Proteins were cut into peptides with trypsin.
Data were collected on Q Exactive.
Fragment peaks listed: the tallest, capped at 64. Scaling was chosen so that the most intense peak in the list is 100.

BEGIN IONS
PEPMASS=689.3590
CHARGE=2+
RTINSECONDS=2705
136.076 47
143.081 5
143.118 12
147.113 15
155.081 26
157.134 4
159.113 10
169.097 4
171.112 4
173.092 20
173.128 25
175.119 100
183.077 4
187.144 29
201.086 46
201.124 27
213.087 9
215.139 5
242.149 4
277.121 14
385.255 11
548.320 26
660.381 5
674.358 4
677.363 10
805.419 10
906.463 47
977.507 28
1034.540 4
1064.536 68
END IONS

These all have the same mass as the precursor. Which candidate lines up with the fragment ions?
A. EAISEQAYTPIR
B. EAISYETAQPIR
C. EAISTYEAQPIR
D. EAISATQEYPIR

Result: D, EAISATQEYPIR.

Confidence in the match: near certain, 99%
Explained peaks:
  175.119 y1
  1064.536 y9
  906.463 y7
  136.076 Imm-Y
  201.086 b2
  977.507 y8
  201.124 IS internal
  548.320 y4
  173.128 IS-CO internal
  173.092 a2
  385.255 y3
  677.363 y5
  805.419 y6
  183.077 b2-H2O